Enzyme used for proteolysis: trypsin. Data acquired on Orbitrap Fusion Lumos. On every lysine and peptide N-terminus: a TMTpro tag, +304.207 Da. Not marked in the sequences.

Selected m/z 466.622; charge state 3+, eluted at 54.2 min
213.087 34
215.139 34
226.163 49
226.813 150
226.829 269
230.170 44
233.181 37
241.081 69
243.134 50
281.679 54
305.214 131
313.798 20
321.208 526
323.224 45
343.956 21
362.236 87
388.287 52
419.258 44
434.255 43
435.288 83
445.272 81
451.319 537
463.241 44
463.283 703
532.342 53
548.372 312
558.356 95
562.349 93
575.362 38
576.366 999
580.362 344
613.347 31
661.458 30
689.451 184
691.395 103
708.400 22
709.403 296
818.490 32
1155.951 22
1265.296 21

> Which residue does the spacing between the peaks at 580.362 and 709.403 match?
The observed gap, 129.041, agrees with the residue mass of glutamate (E), 129.043.

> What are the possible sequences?
1) GTIIEEK (98%)

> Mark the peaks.
451.319 y1, 226.163 y1++, 580.362 y2, 709.403 y3, 362.236 b1, 463.283 b2, 576.366 b3, 689.451 b4, 818.490 b5, 562.349 y2-H2O, 281.679 y2-H2O++, 691.395 y3-H2O, 445.272 b2-H2O, 558.356 b3-H2O, 435.288 a2, 548.372 a3, 661.458 a4, 215.139 int TI, 243.134 int IE, 305.214 whole tag

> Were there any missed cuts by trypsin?
None present.

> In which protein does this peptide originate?
TPR-domain containing protein (Bd0126, Q6MRG0), residues 204 to 210.

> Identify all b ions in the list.
b1, b2, b3, b4 and b5.